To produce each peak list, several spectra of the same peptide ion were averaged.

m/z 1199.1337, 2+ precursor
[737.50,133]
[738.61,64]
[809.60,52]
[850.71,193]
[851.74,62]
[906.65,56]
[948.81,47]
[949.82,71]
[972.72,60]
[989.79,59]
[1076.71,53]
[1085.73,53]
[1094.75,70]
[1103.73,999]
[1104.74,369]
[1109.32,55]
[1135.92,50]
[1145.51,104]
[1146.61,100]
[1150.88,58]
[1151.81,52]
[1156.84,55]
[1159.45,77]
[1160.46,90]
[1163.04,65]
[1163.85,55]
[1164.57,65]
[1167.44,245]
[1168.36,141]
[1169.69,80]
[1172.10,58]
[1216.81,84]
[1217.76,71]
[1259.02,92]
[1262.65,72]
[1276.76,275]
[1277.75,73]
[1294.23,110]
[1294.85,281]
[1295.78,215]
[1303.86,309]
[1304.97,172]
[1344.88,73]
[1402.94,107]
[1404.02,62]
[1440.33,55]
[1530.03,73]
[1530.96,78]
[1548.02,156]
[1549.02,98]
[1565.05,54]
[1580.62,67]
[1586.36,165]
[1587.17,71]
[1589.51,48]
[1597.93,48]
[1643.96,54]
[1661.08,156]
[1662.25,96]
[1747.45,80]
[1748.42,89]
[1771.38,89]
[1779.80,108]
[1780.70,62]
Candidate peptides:
1. GIFFTQDWVSLPGVLPVASGGIH - 90%
Elemental formula: C114H169N27O30
Calculated mass: 2396.2529 Da
Share of listed intensity explained: 61%
Cleavages seen: 8 of 22
Protein: Ribulose bisphosphate carboxylase large chain (rbcL, O03042)
Protein positions: 361-383
Identified fragments:
| m/z | ion |
|---|---|
| 737.50 | y8 |
| 738.61 | y8+i |
| 809.60 | b7 |
| 850.71 | y9 |
| 851.74 | y9+i |
| 949.82 | y10 |
| 1076.71 | b9-18 |
| 1085.73 | y12-18 |
| 1094.75 | b9 |
| 1103.73 | y12 |
| 1104.74 | y12+i |
| 1164.57 | b10-17 |
| 1216.81 | y13 |
| 1217.76 | y13+i |
| 1276.76 | b11-18 |
| 1294.85 | b11 |
| 1295.78 | b11+i |
| 1303.86 | y14 |
| 1304.97 | y14+i |
| 1402.94 | y15 |
| 1404.02 | y15+i |
| 1530.03 | b14-18 |
| 1530.96 | b14-17 |
| 1548.02 | b14 |
| 1549.02 | b14+i |
| 1643.96 | b15-17 |
| 1661.08 | b15 |
| 1662.25 | b15+i |

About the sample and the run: The sample derives from Arabidopsis thaliana. Fragmentation by CID. Fragment tolerance: 0.5 m/z.